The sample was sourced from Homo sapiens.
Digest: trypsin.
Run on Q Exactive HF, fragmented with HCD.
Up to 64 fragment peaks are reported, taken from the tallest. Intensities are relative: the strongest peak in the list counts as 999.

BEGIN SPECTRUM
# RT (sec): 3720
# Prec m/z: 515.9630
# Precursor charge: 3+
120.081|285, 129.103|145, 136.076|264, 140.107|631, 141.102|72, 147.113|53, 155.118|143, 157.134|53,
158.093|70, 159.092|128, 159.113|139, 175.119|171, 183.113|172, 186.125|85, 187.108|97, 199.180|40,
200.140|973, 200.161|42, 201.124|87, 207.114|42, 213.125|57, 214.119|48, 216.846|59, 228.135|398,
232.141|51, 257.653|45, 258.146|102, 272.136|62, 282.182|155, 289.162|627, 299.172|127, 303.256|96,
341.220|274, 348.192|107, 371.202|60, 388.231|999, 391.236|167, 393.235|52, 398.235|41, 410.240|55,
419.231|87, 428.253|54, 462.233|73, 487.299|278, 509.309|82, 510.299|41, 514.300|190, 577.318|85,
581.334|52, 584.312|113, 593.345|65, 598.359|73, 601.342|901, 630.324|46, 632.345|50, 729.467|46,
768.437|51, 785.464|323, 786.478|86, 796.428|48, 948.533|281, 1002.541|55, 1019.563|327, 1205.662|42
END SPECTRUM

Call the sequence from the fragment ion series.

For precursor m/z 515.9630 and charge 3+: neutral mass 1544.867 Da.

y series from the C-terminal end, starting value H2O + H+ (19.018):
y1 175.119: +156.101 = R
y2 232.141: +57.022 = G
y3 289.162: +57.021 = G
y4 388.231: +99.069 = V
y5 487.299: +99.068 = V
y6 601.342: +114.043 = N
y ion 785.464: +184.122 = possibly A + L/I (order not shown)
y ion 948.533: +163.069 = Y
y ion 1019.563: +71.030 = A
y ion 1205.662: +186.099 = possibly W, or S + V (order not shown)
MH+ minus the last y ion: 340.21 = an unresolved gap

b ions: N-terminus first, starting mass one proton (1.007):
b2 228.135: +227.128 = possibly A + R, or L/I + N, or Q + V (order not shown)
b3 341.220: +113.085 = L/I
b4 428.253: +87.033 = S
b6 598.359: +170.106 = possibly A + V, or G + L/I (order not shown)

Across the two ladders, b 428.253 to the complement of y 1019.563: 99.07 = V

Together the steps give {227.128}LSVAY{184.122}NVVGGR, with each open stretch written as its mass. L is written for L/I.

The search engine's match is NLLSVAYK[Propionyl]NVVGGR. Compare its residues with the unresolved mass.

Gap 227.128 -> NL (227.127)
Gap 184.122 -> K[Propionyl] (184.121)
Peptide mass: 1544.867 Da (calculated).

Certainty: strong, 90%
What each peak is: 136.076 imm Y | 158.093 y1-NH3 | 159.113 int SV-CO | 175.119 y1 | 183.113 int LS-H2O | 186.125 int NV-CO | 187.108 int SV | 200.140 a2 | 201.124 int LS | 214.119 int NV | 228.135 b2 | 232.141 y2 | 258.146 int SVA | 272.136 y3-NH3 | 289.162 y3 | 299.172 int K[Propionyl]N | 341.220 b3 | 348.192 int YK[Propionyl] | 371.202 y4-NH3 | 388.231 y4 | 393.235 y7^2 | 410.240 b4-H2O | 419.231 int AYK[Propionyl] | 428.253 b4 | 462.233 int YK[Propionyl]N | 487.299 y5 | 509.309 b5-H2O | 581.334 b6-NH3 | 584.312 y6-NH3 | 598.359 b6 | 601.342 y6 | 768.437 y7-NH3 | 785.464 y7 | 948.533 y8 | 1002.541 y9-NH3 | 1019.563 y9 | 1205.662 y11